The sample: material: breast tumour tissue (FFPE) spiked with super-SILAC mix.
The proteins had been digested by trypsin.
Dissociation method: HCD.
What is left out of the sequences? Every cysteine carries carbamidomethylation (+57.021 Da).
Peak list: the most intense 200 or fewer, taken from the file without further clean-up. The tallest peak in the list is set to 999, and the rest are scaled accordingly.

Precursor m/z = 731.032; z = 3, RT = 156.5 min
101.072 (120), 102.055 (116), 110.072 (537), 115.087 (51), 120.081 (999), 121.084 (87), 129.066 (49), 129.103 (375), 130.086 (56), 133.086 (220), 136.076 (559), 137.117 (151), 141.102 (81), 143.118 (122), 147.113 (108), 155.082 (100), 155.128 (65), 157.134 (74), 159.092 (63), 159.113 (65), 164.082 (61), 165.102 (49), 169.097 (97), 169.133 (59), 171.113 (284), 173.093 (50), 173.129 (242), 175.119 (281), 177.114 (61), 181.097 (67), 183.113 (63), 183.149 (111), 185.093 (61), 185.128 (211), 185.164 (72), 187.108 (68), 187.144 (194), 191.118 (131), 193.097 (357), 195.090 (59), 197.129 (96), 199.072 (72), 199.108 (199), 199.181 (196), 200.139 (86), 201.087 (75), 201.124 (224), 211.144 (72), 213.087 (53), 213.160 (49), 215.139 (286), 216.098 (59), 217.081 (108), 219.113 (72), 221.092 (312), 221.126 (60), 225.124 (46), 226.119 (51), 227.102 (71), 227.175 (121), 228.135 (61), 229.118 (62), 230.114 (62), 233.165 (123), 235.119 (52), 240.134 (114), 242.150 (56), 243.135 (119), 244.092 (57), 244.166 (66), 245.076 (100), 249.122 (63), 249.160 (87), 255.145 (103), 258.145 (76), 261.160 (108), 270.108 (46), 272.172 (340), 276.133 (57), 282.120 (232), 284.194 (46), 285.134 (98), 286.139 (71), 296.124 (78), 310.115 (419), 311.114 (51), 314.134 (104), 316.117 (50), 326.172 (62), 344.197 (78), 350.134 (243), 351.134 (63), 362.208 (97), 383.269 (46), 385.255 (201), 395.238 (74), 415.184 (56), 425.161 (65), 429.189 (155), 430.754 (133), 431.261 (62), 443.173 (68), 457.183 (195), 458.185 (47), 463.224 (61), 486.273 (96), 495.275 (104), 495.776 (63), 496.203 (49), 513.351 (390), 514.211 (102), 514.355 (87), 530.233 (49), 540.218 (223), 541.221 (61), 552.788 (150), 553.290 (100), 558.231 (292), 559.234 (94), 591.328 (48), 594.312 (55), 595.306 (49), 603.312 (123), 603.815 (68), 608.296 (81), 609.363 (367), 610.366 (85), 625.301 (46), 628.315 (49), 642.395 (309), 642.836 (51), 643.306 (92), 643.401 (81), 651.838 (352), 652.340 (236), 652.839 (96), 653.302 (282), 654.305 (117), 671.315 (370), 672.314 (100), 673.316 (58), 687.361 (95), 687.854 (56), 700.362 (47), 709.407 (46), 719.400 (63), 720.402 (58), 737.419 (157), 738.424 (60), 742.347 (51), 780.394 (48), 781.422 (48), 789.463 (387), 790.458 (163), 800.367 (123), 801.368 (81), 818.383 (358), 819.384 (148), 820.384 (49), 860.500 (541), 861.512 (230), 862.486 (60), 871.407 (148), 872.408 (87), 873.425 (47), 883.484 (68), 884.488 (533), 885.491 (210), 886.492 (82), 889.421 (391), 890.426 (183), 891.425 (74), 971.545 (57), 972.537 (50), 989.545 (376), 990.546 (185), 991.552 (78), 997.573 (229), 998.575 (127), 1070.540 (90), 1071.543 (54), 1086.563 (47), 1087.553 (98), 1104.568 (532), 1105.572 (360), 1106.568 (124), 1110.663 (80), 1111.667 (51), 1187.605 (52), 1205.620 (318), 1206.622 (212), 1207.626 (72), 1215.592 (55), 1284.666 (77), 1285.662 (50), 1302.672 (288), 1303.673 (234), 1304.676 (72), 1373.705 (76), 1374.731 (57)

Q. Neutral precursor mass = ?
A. Using (m/z − 1.00728) × 3, the mass is 2190.074 Da.

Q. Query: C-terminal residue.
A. Arginine, R.

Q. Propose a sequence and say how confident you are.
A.
1) DGHFTLFAPTN(deam)EAFEKLPR 0.99

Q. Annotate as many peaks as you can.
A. 175.119 y1 +R, 272.172 y2 +P, 385.255 y3 +L, 513.351 y4 +K, 642.395 y5 +E, 789.463 y6 +F, 395.238 y6²⁺, 860.500 y7 +A, 430.754 y7²⁺, 989.545 y8 +E, 495.275 y8²⁺, 1104.568 y9 +N(deam), 552.788 y9²⁺, 1205.620 y10 +T, 603.312 y10²⁺, 1302.672 y11 +P, 651.838 y11²⁺, 1373.705 y12 +A, 687.361 y12²⁺, 310.115 b3 +DGH, 457.183 b4 +F, 558.231 b5 +T, 671.315 b6 +L, 818.383 b7 +F, 889.421 b8 +A, 255.145 y2-NH3, 486.273 y8-H2O²⁺, 1086.563 y9-H2O, 1087.553 y9-NH3, 1187.605 y10-H2O, 594.312 y10-H2O²⁺, 1284.666 y11-H2O, 642.836 y11-H2O²⁺, 540.218 b5-H2O, 653.302 b6-H2O, 800.367 b7-H2O, 871.407 b8-H2O, 282.120 a3, 429.189 a4, 530.233 a5, 141.102 int. AP-CO, 169.097 int. AP, 171.113 int. PT-CO, 173.093 int. EA-CO, 181.097 int. PT-H2O, 183.149 int. LP-CO, 187.144 int. TL-CO, 191.118 int. FA-CO, 195.090 int. GH, 197.129 int. TL-H2O, 199.072 int. TN(deam)-H2O, 199.108 int. PT, 201.087 int. EA, 211.144 int. LP, 215.139 int. TL, 217.081 int. TN(deam), 219.113 int. FA, 233.165 int. LF-CO, 240.134 int. EK-H2O, 245.076 int. N(deam)E, 249.122 int. FT, 258.145 int. EK, 261.160 int. LF, 285.134 int. HF, 296.124 int. PTN(deam)-H2O, 314.134 int. PTN(deam), 316.117 int. N(deam)EA, 344.197 int. FTL-H2O, 362.208 int. FTL, 514.211 int. PTN(deam)EA, 102.055 Imm-E, 110.072 Imm-H, 120.081 Imm-F, 121.084 Imm-F M+1, 458.185 b4 M+1, 495.776 y8²⁺ M+1, 514.355 y4 M+1, 541.221 b5-H2O M+1, 553.290 y9²⁺ M+1, 559.234 b5 M+1, 603.815 y10²⁺ M+1, 643.401 y5 M+1, 652.340 y11²⁺ M+1, 652.839 y11²⁺ M+2, 654.305 b6-H2O M+1, 672.314 b6 M+1, 673.316 b6 M+2, 801.368 b7-H2O M+1, 819.384 b7 M+1, 820.384 b7 M+2, 872.408 b8-H2O M+1, 890.426 b8 M+1, 891.425 b8 M+2, 990.546 y8 M+1, 991.552 y8 M+2, 1105.572 y9 M+1, 1106.568 y9 M+2, 1206.622 y10 M+1, 1207.626 y10 M+2, 1285.662 y11-H2O M+1, 1303.673 y11 M+1, 1304.676 y11 M+2